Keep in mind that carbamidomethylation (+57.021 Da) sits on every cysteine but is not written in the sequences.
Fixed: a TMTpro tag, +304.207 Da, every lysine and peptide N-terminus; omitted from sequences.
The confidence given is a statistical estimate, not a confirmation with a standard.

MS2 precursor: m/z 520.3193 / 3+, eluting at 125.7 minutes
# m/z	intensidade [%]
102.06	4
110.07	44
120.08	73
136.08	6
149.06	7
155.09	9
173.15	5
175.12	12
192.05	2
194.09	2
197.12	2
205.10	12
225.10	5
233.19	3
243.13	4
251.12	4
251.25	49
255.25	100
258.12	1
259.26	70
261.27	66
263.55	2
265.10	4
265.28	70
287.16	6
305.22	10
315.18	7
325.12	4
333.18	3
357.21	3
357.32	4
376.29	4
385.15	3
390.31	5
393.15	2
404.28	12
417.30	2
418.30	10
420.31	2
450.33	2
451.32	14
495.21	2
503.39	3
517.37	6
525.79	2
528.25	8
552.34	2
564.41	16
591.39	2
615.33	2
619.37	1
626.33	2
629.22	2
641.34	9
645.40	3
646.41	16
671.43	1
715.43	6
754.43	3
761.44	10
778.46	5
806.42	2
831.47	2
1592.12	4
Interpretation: VLEDSFLK
Est. probability: 98%
Calculated monoisotopic mass: 1557.9263 Da; Backbone bonds with an ion: 6 of 7; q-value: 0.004; Source protein: Zinc fingers and homeoboxes protein 2 (Zhx2, G3IPD2); Residues: 543-550; Observed mass: 1557.936 Da; Order not shown by the fragments: S5-F6
Assignments: imm(F) 120.08, y2 564.41, b3 646.41, y1 451.32, b1 404.28, b4 761.44, b2 517.37, a1 376.29

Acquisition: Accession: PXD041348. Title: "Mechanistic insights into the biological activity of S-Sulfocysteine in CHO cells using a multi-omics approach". The sample analysed here came from Cricetulus griseus. The sample: run type: fraction series; strain: CHO-K1 GS; material: cells; extract: tryptic peptides, high pH reversed-phase fraction; fraction: fraction 3. Proteins were cut into peptides with trypsin. Spectra were acquired on timsTOF Pro.